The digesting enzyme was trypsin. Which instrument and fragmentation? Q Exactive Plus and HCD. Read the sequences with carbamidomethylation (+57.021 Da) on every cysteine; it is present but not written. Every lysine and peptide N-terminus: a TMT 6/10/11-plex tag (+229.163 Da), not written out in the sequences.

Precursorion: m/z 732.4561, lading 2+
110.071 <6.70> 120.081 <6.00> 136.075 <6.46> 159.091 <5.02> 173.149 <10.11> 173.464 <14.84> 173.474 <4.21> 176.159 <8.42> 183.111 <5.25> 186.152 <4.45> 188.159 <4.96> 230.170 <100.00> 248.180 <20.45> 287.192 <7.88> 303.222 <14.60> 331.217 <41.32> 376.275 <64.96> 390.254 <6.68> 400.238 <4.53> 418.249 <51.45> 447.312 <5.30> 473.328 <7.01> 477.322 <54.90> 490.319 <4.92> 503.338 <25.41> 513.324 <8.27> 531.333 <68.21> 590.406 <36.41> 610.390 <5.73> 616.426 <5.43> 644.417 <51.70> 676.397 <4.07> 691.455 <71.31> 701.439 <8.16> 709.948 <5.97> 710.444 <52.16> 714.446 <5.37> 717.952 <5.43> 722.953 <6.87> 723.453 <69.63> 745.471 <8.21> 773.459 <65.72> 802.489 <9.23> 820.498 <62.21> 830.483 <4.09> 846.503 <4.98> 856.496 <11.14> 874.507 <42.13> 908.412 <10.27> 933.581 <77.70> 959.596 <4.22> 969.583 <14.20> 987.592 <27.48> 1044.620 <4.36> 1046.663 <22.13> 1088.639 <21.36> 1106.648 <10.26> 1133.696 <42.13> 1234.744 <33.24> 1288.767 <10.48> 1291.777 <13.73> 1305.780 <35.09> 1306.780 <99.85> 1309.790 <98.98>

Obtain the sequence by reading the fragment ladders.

Converting the precursor at m/z 732.4561 (2+) to neutral mass gives 1462.898 Da.

y-ion ladder, read starting at the C-terminus, from H2O plus a proton (19.018):
y1 376.275: +357.257 = K(+229.16)
y2 477.322: +101.047 = T
y3 590.406: +113.084 = L/I
y4 691.455: +101.049 = T
y5 820.498: +129.043 = E
y6 933.581: +113.083 = L/I
y7 1046.663: +113.082 = L/I
y8 1133.696: +87.033 = S
Beyond the last y ion, up to the whole peptide (MH+): 330.21 = T with the terminal +229.16

Series: b; read from: N-terminus; start: a proton (1.007):
b1 331.217: +330.210 = T with the terminal +229.16
b2 418.249: +87.032 = S
b3 531.333: +113.084 = L/I
b4 644.417: +113.084 = L/I
b5 773.459: +129.042 = E
b6 874.507: +101.048 = T
b7 987.592: +113.085 = L/I
b8 1088.639: +101.047 = T
Gap between the last b ion and the whole peptide (MH+, less water): 357.26 = K(+229.16)

We match the spectrum to TSILETLTK, calculated mass 1462.901 Da. The masses do not tell L from I, so that choice is not read from the ladders.

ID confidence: secure
Peak identities: 230.17 -> intact tag; 303.22 -> a1+; 331.22 -> b1+; 376.28 -> y1+; 390.25 -> a2+; 400.24 -> b2-H2O+; 418.25 -> b2+; 477.32 -> y2+; 503.34 -> a3+; 513.32 -> b3-H2O+; 531.33 -> b3+; 590.41 -> y3+; 616.43 -> a4+; 644.42 -> b4+; 691.46 -> y4+; 723.45 -> p-H2O++; 773.46 -> b5+; 802.49 -> y5-H2O+; 820.50 -> y5+; 856.50 -> b6-H2O+; 874.51 -> b6+; 933.58 -> y6+; 959.60 -> a7+; 969.58 -> b7-H2O+; 987.59 -> b7+; 1046.66 -> y7+; 1088.64 -> b8+; 1133.70 -> y8+